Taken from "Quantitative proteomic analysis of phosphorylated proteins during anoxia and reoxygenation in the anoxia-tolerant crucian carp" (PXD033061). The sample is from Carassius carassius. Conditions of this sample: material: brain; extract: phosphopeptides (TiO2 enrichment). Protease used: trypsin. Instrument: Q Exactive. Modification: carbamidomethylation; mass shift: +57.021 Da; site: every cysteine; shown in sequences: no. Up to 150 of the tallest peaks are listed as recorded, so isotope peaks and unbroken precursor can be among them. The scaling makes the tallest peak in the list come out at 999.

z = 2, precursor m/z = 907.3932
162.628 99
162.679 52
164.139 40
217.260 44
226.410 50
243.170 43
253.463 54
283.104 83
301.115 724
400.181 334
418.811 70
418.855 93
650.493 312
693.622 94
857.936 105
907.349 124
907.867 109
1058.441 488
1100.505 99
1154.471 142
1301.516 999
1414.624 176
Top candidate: DGQVLNESTQNHDDLE
Estimated probability: 90%
Not ruled out: nothing close
PTMs: none
Precursor error: -2.4 ppm
Share of listed intensity explained: 65%
Bonds covered: 4 of 15
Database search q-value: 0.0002
Measured neutral mass: 1812.772 Da
Ion assignments: b3-H2O = 283.104; b3 = 301.115; b4 = 400.181; y9 = 1058.441; y11 = 1301.516; y12 = 1414.624